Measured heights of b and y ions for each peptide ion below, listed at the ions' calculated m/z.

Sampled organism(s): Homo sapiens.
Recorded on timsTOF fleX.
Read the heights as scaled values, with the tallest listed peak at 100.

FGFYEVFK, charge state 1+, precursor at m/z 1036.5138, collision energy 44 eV
393.250 94 y3
515.229 54 b4
644.271 40 b5
685.356 100 y5
743.340 66 b6
832.424 49 y6
889.445 30 y7
890.408 29 b7

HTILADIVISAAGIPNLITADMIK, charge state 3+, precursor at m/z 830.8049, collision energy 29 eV
260.197 37 y2
391.237 80 y3
432.253 49 b8++
488.795 50 b9++
506.264 57 y4
532.311 55 b10++
558.310 47 y10++
567.830 53 b11++
577.301 29 y5
603.348 58 b12++
614.852 27 y11++
631.859 93 b13++
678.349 19 y6
688.401 100 b14++
736.927 39 b15++
764.430 31 b7
791.433 31 y7
850.491 39 b17++
863.499 36 b8
904.517 33 y8
957.557 45 b19++
976.583 14 b9
1018.560 31 y9
1115.613 63 y10
1134.652 43 b11
1262.710 42 b13
1375.794 33 b14

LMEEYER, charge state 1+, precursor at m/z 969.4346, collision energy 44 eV
374.174 35 b3
467.225 100 y3
596.267 91 y4
666.280 62 b5
856.351 28 y6

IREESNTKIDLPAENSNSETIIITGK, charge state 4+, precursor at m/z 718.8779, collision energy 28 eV
305.182 100 y3
373.245 54 y7++
418.266 70 y4
437.766 73 y8++
481.282 64 y9++
531.350 51 y5
638.841 97 y12++
644.434 54 y6
650.349 72 b11++
698.875 51 b12++
729.353 63 b6
734.394 84 b13++
745.482 40 y7
787.407 44 y15++
798.915 57 b14++
830.400 9 b7
855.936 66 b15++
874.524 49 y8
899.453 61 b16++
961.556 39 y9
1075.599 39 y10
1162.631 39 y11
1228.119 40 b22++
1299.690 9 b11

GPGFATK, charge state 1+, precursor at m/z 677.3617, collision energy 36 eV
248.160 21 y2
319.198 32 y3
359.171 63 b4
430.208 68 b5
466.266 24 y4
531.256 100 b6

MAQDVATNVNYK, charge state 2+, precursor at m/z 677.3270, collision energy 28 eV
331.143 73 b3
424.219 58 y3
446.170 100 b4
523.287 81 y4
545.239 46 b5
616.276 65 b6
637.330 48 y5
717.324 56 b7
738.378 90 y6
809.415 98 y7
831.367 78 b8
908.484 56 y8
930.435 36 b9
1023.511 49 y9
1044.478 9 b10
1151.569 38 y10

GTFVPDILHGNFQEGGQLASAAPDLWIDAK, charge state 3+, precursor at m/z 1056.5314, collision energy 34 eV
632.340 49 y5
730.377 44 b7
778.381 67 b14++
806.920 27 y16++
899.431 77 b17++
955.973 84 b18++
957.504 80 y8
991.492 91 b19++
1028.541 56 y9
1035.008 100 b20++
1070.526 75 b21++
1099.578 41 y10
1106.045 69 b22++
1186.610 56 y11
1333.664 49 y25++
1511.241 51 b29++

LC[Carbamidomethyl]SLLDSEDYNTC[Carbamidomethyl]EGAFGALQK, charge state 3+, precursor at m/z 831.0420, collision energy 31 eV
275.171 29 y2
361.154 26 b3
388.255 37 y3
396.224 45 y8++
459.293 51 y4
474.238 7 b4
516.314 54 y5
540.761 100 y10++
587.322 65 b5
591.285 27 y11++
648.306 56 y12++
663.382 64 y6
702.349 31 b6
729.838 55 y13++
734.420 23 y7
789.381 35 b7
791.441 72 y8
918.424 27 b8
920.484 34 y9
952.902 32 y17++
1009.444 26 y18++
1033.451 21 b9
1080.514 14 y10
1181.562 47 y11
1196.514 27 b10
1295.605 40 y12
1310.557 25 b11
1411.605 38 b12

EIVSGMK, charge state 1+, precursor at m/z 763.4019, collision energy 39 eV
335.175 48 y3
342.202 64 b3
422.207 100 y4
486.256 37 b5
521.275 64 y5
617.296 48 b6
634.359 19 y6